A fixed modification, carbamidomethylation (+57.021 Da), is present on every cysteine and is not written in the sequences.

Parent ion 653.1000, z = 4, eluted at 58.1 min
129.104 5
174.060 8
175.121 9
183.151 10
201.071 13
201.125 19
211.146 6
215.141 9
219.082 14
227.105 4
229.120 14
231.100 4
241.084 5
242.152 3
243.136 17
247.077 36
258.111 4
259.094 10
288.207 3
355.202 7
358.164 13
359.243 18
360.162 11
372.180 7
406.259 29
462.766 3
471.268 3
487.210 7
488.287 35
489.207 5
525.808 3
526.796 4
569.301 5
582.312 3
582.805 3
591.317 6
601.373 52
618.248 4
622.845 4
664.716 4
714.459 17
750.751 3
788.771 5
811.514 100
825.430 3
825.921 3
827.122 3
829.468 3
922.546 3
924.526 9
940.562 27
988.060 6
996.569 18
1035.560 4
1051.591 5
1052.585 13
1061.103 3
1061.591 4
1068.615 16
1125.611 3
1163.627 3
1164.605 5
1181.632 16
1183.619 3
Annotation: y2 (288.21), y5 (601.37), y6 (714.46), y17²⁺ (996.57), y17³⁺ (664.72), y18²⁺ (1061.10), y19²⁺ (1125.61), y19³⁺ (750.75), b2 (247.08), b3 (360.16), b4 (489.21), b5 (618.25), y17-NH3²⁺ (988.06), y18-NH3²⁺ (1052.59), a2 (219.08), int PEK (355.20), int DLE (358.16), int LEE (372.18), int DLEE (487.21), int PEKVD (569.30)
Ranking:
* MDLEEPEKVDKLQ(deam)EPLLEALRL (moderate)
* MDLEEPEKVDKLQ(deam)ELPLEALRL (very weak)
Two adjacent residues could be the other way round.
Neutral mass: 2608.371 Da

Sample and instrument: The sample analysed here came from Homo sapiens. MS/MS fragmentation: HCD.